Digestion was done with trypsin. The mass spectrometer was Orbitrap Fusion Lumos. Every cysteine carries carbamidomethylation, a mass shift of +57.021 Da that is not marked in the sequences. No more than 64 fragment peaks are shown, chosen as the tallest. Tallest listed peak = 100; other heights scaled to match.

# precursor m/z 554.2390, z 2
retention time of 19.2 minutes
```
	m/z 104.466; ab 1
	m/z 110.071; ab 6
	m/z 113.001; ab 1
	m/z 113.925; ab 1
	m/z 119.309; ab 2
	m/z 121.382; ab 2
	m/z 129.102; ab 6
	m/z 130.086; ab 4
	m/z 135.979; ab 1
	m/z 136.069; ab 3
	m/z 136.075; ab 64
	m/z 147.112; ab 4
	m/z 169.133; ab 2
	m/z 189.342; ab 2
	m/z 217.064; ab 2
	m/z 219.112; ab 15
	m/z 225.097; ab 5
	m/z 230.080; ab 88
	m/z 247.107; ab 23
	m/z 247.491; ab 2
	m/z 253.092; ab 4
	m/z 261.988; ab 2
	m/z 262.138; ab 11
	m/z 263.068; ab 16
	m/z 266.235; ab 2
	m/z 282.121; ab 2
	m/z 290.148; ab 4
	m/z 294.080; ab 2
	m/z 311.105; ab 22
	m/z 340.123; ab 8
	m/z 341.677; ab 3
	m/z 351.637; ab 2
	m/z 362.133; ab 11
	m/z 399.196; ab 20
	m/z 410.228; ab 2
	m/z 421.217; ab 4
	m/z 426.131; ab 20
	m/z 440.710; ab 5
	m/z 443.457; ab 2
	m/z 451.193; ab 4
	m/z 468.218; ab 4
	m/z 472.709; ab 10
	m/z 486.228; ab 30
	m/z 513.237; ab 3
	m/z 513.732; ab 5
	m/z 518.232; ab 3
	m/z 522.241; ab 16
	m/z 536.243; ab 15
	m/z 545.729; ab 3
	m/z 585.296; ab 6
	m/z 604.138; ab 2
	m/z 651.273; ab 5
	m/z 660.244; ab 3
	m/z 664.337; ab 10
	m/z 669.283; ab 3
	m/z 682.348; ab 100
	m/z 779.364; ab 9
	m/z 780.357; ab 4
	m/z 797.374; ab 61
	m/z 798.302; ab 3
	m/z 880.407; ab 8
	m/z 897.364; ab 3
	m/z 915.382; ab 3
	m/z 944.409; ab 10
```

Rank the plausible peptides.
YM[Oxidation]DPVSHDK, 0.99

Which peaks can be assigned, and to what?
147.11 y1
262.14 y2
399.20 y3
486.23 y4
585.30 y5
682.35 y6
341.68 y6^2
797.37 y7
944.41 y8
472.71 y8^2
311.11 b2
426.13 b3
129.10 y1-H2O
130.09 y1-NH3
468.22 y4-H2O
664.34 y6-H2O
779.36 y7-H2O
880.41 y8-CH4SO
440.71 y8-CH4SO^2
247.11 b2-CH4SO
362.13 b3-CH4SO
897.36 b8-CH4SO
522.24 precursor-CH4SO^2
545.73 precursor-NH3^2
225.10 int SH
253.09 int HD
263.07 int M[Oxidation]D
340.12 int SHD
421.22 int PVSH
536.24 int PVSHD
110.07 H immonium
136.08 Y immonium

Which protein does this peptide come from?
Prephenate dehydrogenase (Fjoh_0515, A5FML4), residues 167 to 175.

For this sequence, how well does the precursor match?
The error is -6.1 ppm relative to the theoretical m/z of 554.2424.